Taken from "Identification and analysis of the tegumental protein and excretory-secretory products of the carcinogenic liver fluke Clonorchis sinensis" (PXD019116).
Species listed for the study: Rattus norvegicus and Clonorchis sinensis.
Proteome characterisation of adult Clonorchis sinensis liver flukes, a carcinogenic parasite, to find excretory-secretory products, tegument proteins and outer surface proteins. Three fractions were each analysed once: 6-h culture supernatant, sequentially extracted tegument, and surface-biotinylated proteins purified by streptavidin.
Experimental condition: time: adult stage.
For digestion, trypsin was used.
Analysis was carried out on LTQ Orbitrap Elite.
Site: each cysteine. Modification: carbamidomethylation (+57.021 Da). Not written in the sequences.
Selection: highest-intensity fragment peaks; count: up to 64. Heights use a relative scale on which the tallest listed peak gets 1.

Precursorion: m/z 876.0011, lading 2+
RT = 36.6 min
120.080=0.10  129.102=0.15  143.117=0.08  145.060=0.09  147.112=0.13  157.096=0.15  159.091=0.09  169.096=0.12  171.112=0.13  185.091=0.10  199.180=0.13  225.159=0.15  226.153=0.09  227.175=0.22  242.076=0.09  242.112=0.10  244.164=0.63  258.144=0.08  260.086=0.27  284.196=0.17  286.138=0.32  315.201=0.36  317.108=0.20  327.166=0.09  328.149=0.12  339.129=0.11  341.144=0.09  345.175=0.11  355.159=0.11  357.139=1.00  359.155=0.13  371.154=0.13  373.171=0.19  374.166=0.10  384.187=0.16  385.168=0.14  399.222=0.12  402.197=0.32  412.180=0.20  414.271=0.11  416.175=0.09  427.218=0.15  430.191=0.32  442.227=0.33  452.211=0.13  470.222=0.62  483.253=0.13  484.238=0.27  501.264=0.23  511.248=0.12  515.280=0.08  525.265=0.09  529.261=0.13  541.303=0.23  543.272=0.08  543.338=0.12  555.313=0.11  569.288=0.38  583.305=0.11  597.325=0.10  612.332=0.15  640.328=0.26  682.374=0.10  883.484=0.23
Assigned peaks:
129.102: a2
147.112: y1
157.096: b2
226.153: y2-18
242.076: int. GSD-18
242.112: int. PSG
244.164: y2
260.086: int. GSD
284.196: int. GLI
286.138: int. DGL
315.201: y3
317.108: int. GSDG
341.144: b4-18
357.139: int. PSGD
359.155: b4
373.171: int. SDGL
399.222: int. DGLI
414.271: y4
416.175: b5
470.222: int. PSGDL
501.264: a6
511.248: b6-18
529.261: b6
569.288: int. PSGDLV
682.374: y7-17
883.484: y9
Leading candidate: VGSDGLILLPSGDLVAPK - confident
Formula: C79H135N19O25
Calculated mass: 1749.9877 Da
Mass error: -0.0 ppm
Bond coverage: 9 of 17
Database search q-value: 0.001
Precursor neutral mass: 1749.988 Da
Residues whose order the peaks leave open: V1-G2, S3-D4, P10-L14